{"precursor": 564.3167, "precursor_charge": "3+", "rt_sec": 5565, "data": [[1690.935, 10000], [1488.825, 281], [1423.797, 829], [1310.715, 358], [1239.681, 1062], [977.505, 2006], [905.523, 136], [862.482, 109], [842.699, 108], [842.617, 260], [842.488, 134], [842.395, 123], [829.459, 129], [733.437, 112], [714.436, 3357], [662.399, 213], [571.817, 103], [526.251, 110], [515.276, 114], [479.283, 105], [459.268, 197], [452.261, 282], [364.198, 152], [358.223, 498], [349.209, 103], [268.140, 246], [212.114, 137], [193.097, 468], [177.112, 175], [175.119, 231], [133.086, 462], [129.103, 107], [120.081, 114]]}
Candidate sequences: {"(pyro)-QRLAPLAEDVRGNLR": "confident"}
Mods: cyclisation to pyroglutamate on the N-terminus
Theoretical neutral mass: 1689.9275 Da
Precursor error: +0.5 ppm
Bonds covered: 10 of 14
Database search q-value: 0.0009
From protein: Apolipoprotein A-IV (APOA4, P06727)
Residues: 265-279
Neutral mass: 1689.928 Da
Labelled peaks:
175.119: y1+
268.140: b2+
349.209: y6-NH3++
364.198: b3-NH3+
452.261: b4+
459.268: y4+
515.276: y9++
526.251: internal PLAED
571.817: y10++
662.399: b6+
714.436: y6+
733.437: b7+
829.459: y7+
862.482: b8+
977.505: b9+
1239.681: y11+
1310.715: y12+
1423.797: y13+
1690.935: precursor+

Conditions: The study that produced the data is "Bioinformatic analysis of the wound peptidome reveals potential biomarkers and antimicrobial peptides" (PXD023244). This one is from Homo sapiens. The study characterizes the low molecular weight peptidome of human wound fluids (sterile acute drainage fluid after mastectomy, and dressing fluid from non-infected and infected facial skin graft wounds) to find biomarkers and antimicrobial peptides. Sample conditions: material: wound fluid; method: Q Exactive HF-X, label free, data-dependent acquisition. No protease step here; the peptides were measured undigested.